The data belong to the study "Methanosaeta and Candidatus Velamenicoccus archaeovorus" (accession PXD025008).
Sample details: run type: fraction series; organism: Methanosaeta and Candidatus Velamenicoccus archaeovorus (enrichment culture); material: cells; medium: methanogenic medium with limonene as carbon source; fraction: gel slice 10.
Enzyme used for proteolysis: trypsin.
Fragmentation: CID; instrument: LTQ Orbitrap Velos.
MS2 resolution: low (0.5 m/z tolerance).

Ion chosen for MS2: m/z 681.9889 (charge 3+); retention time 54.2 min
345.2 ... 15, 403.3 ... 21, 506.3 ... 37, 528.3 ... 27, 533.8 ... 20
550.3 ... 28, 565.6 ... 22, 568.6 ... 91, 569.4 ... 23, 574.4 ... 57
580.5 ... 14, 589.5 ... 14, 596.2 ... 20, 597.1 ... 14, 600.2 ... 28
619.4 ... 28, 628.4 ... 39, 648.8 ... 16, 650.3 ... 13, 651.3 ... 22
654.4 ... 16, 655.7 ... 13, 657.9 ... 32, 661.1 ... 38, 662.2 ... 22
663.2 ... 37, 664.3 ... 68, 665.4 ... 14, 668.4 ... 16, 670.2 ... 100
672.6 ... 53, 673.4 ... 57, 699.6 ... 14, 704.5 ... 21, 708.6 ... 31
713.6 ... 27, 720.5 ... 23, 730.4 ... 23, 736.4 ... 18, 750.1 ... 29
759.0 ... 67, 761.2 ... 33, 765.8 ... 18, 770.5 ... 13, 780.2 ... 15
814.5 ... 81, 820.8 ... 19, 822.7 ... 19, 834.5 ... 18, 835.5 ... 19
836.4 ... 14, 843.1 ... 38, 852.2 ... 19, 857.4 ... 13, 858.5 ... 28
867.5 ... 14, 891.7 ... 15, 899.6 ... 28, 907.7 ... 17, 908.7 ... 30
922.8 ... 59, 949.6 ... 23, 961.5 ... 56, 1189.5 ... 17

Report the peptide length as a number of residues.
18 residues long.

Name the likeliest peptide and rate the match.
IDIGETTQDGM[Oxidation]FTLTETR (99%)

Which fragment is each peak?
{"y4": 506.3, "y5": 619.4, "y6": 720.5, "y7": 867.5, "y11 2+": 657.9, "y12 2+": 708.6, "y13 2+": 759.0, "y15 2+": 852.2, "y16 2+": 908.7, "b5": 528.3, "b7": 730.4, "b8": 858.5, "b11 2+": 589.5, "b12 2+": 663.2, "b13 2+": 713.6, "b11-H2O 2+": 580.5, "b13-H2O 2+": 704.5, "b14-H2O 2+": 761.2}

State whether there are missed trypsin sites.
It has none.

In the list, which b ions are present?
b5, b7, b8, b11, b12 and b13.